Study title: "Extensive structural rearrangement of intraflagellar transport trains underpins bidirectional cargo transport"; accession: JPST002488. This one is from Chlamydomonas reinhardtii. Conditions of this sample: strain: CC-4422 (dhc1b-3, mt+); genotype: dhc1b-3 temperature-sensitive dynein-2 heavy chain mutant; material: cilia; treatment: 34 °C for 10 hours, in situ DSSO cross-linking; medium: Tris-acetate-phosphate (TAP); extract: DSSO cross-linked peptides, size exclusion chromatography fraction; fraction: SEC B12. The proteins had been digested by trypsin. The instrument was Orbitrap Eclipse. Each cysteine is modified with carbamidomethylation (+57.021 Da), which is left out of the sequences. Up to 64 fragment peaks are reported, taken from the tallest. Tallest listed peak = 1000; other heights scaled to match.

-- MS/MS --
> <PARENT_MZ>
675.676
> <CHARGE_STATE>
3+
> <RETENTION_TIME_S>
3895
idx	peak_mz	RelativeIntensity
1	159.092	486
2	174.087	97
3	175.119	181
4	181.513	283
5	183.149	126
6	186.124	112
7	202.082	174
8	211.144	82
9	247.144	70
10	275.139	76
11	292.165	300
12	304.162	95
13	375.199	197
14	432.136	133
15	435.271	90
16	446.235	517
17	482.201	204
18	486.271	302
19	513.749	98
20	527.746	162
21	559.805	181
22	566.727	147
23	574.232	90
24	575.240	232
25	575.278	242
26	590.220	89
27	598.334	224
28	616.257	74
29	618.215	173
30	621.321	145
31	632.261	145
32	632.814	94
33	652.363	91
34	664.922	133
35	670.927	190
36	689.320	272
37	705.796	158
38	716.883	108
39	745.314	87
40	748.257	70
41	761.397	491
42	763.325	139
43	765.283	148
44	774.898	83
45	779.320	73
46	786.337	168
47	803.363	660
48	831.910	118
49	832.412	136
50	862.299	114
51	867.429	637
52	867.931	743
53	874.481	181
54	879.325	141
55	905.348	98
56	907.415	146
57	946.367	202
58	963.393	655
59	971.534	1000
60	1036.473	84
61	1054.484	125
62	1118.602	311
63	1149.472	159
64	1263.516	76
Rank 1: YKADDEGKFPLYYIFR (0.99)
Formula: C98H137N21O26; Calculated mass: 2024.0044 Da; Share of listed intensity explained: 46%; Bond coverage: 13 of 15; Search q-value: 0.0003; Precursor neutral mass: 2024.006 Da; Order not shown by the fragments: I14-F15
Identified fragments: {"175.119": "y1", "275.139": "b2-NH3", "292.165": "b2", "435.271": "y3", "486.271": "y7^2+", "527.746": "b9^2+", "559.805": "y8^2+", "575.240": "b5-H2O", "598.334": "y4", "621.321": "y15^3+", "632.814": "b11^2+", "652.363": "y10^2+", "716.883": "y11^2+", "761.397": "y5", "779.320": "b7", "831.910": "y13^2+", "832.412": "y13^2+ isotope", "867.429": "y14^2+", "867.931": "y14^2+ isotope", "874.481": "y6", "907.415": "b8", "971.534": "y7", "1036.473": "b9-H2O", "1054.484": "b9", "1118.602": "y8"}
Likely interfering peptide: NSDDWFNWCNNEAAER [z=3] - b2 202.082, y2 304.162, y3 375.199, b4 432.136, y4 446.235, y5 575.278, b5 618.215, y6 689.320, b6 765.283, y7 803.363, b7 879.325, y8 963.393, y9 1149.472, y10 1263.516